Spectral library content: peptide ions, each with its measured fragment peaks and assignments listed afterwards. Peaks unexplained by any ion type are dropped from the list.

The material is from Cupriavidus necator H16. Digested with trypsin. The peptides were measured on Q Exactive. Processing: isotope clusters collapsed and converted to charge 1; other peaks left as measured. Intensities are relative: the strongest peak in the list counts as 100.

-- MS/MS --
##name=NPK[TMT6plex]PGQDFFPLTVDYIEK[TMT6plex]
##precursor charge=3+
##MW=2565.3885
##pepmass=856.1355
mz	norm. int.	label
101.07	8	imm(Q)
120.08	44	imm(F)
136.08	18	imm(Y)
155.08	5	int. PG
173.13	10	int. TV-28
183.15	35	int. PL-28
201.12	5	int. TV
211.15	20	int. PL
212.10	7	b(2)
215.14	6	int. LT
230.17	100	intact tag
283.14	20	int. PGQ
294.18	30	int. PLT-18
312.19	18	int. PLT
316.15	6	int. TVD
376.28	66	y(1)
398.17	43	int. PGQD
455.32	23	int. PK[TMT6plex]
487.31	6	y(2)-18
505.32	67	y(2)
526.29	15	int. PLTVD
545.24	13	int. PGQDF
551.35	8	b(3)-18
552.34	15	b(3)-17
569.36	54	b(3)
618.40	38	y(3)
692.30	5	int. PGQDFF
781.47	49	y(4)
834.47	5	b(6)-17
852.48	7	int. PK[TMT6plex]PGQD
896.49	60	y(5)
966.53	13	b(7)
995.56	24	y(6)
1096.61	29	y(7)
1113.59	29	b(8)
1209.69	7	y(8)
1232.67	10	a(9)
1260.66	32	b(9)
1306.75	45	y(9)
Confidence: 99%

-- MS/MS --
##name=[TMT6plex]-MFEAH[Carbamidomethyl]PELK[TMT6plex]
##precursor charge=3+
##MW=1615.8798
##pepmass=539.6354
mz	norm. int.	label
102.06	7	imm(E)
110.07	25	imm(H)
120.08	22	imm(F)
230.17	87	intact tag
333.22	6	a(1)
361.21	18	b(1)
376.28	53	y(1)
489.36	35	y(2)
508.28	14	b(2)
609.33	15	a(3)
618.40	15	y(3)
637.32	86	b(3)
680.37	15	a(4)
708.36	75	b(4)
715.46	100	y(4)
874.45	35	a(5)
902.44	25	b(5)
1100.54	6	a(7)
1128.54	8	b(7)
1616.90	20	p
Confidence: 90%

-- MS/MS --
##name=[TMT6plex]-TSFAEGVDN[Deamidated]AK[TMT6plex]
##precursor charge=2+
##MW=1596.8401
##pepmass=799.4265
mz	norm. int.	label
120.08	6	imm(F)
230.17	78	intact tag
303.23	7	a(1)
331.22	14	b(1)
376.28	22	y(1)
390.26	2	a(2)
418.25	12	b(2)
447.32	31	y(2)
537.33	6	a(3)
562.34	11	y(3)
565.32	11	b(3)
608.36	3	a(4)
636.36	12	b(4)
677.37	5	y(4)
737.41	4	a(5)
765.40	10	b(5)
822.42	9	b(6)
833.46	10	y(6)
893.50	4	a(7)
921.49	3	b(7)
962.50	3	y(7)
1033.54	7	y(8)
1036.52	13	b(8)
1151.55	16	b(9)
1180.62	3	y(9)
1267.65	6	y(10)
1597.86	100	p
Confidence: 99%